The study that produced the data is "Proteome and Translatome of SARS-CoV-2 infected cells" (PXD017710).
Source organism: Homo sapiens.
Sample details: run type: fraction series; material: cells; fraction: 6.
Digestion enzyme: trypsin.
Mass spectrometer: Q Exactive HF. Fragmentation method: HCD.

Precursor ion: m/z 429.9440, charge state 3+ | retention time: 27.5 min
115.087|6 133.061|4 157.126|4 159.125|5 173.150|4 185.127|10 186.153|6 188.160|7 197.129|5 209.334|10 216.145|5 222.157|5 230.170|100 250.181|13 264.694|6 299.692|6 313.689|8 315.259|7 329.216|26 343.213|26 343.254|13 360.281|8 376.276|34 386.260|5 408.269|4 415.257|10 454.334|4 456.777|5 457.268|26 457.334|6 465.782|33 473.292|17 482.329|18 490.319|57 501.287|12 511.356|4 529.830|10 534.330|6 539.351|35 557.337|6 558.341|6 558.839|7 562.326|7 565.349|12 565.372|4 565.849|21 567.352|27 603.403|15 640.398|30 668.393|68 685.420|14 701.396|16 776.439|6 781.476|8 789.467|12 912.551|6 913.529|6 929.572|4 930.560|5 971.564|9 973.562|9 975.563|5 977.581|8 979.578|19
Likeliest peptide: [TMT6plex]-LRGEINK[TMT6plex], 0.99
Monoisotopic mass: 1286.8076 Da | Mass error: +2.0 ppm | Intensity explained: 50% | Source protein: RuvB-like 1 (RUVBL1, Q9Y265) | Location: 275-281 | Organism: Homo sapiens | Precursor neutral mass: 1286.810 Da | Stretches of unproven order: G3-E4
Annotated peaks: 230.170 (intact tag), 250.181 (b2++), 315.259 (a1), 343.213 (b4++), 343.254 (b1), 376.276 (y1), 456.777 (b6++), 473.292 (y6++), 482.329 (b2-NH3), 490.319 (y2), 539.351 (b3-NH3), 603.403 (y3), 668.393 (b4-NH3), 685.420 (b4), 781.476 (b5-NH3), 789.467 (y5), 912.551 (b6)